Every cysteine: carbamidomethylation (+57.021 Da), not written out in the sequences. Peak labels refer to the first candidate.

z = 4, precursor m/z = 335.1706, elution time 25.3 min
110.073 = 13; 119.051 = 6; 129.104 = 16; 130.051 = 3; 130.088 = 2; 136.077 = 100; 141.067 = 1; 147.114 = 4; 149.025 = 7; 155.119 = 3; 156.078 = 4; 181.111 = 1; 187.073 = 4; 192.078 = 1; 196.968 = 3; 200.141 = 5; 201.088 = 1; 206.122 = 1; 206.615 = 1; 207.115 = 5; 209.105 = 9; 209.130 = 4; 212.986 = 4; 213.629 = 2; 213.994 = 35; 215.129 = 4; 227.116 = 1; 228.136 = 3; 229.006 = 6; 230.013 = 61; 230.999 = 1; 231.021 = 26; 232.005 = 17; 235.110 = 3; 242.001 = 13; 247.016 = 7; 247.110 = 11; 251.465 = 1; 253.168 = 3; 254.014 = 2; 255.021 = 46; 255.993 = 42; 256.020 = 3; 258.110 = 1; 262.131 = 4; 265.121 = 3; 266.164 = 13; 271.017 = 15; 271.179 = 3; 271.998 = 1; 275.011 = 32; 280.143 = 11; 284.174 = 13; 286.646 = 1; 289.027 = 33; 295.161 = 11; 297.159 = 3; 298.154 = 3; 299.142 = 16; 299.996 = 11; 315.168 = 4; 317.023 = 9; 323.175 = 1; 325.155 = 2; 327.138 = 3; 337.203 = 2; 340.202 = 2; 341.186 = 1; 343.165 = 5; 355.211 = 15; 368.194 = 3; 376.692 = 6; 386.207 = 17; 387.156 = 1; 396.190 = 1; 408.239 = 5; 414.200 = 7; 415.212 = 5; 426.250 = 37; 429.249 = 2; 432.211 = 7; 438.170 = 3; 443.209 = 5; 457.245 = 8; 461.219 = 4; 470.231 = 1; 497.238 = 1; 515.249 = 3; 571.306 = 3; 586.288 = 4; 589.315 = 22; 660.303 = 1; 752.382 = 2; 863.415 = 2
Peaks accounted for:
immonium H 110.07
y1-H2O 129.10
y1-NH3 130.09
immonium Y 136.08
y1 147.11
b2 200.14
y4^2+ 213.63
y6^3+ 251.47
b3-H2O 253.17
internal ADA 258.11
y2-H2O 266.16
b3 271.18
internal AAH 280.14
y2 284.17
y5-NH3^2+ 286.65
y5^2+ 295.16
internal KAD 315.17
y3-H2O 337.20
y3 355.21
b4-H2O 368.19
y6^2+ 376.69
b4 386.21
internal ADAE 387.16
y4-H2O 408.24
y4 426.25
a5 429.25
y7-H2O^2+ 432.21
internal YAAH 443.21
b5 457.25
b6 586.29
y5 589.32
y6 752.38
y7-H2O 863.42
Match: AKADAEYYAAHK [very high]
Modifications: none | Molecular formula: C60H88N16O19 | Error: +9.0 ppm | Share of listed intensity explained: 40% | Cleavages seen: 10 of 11 | Protein match: Erlin-1 (ERLIN1, O75477) | Residues: 258-269 | Neutral mass: 1336.653 Da

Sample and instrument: The origin of the sample is Homo sapiens. Proteolysis: trypsin. The data were collected using HCD fragmentation.